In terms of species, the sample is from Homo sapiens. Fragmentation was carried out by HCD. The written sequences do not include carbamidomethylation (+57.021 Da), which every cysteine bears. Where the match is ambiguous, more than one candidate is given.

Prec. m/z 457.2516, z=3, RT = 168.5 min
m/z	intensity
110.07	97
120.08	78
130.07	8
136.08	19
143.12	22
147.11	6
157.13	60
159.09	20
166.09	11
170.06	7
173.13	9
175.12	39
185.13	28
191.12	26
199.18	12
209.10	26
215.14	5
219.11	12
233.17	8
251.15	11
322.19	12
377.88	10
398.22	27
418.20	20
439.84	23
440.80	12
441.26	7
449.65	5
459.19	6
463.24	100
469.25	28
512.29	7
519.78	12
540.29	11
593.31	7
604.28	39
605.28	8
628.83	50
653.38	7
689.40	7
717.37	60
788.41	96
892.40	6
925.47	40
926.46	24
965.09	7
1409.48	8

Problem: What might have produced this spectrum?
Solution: IAFLHALWQDR
Confidence: almost certain, 99%

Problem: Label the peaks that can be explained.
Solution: 463.24 is y7^2; 110.07 is immonium H; 788.41 is y6; 120.08 is immonium F; 157.13 is a2; 717.37 is y5; 628.83 is y10^2; 925.47 is y7; 175.12 is y1; 604.28 is y4; 185.13 is b2; 469.25 is AFLH internal; 398.22 is FLH internal; 209.10 is HA internal; 191.12 is AF-28 internal; 418.20 is y3; 159.09 is immonium W; 519.78 is y8^2; 219.11 is AF internal; 322.19 is LHA internal; 251.15 is LH internal; 653.38 is b6; 593.31 is y9^2

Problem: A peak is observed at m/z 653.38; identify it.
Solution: m/z 653.38 = b6; the first 6 residues (IAFLHA), charge 1+.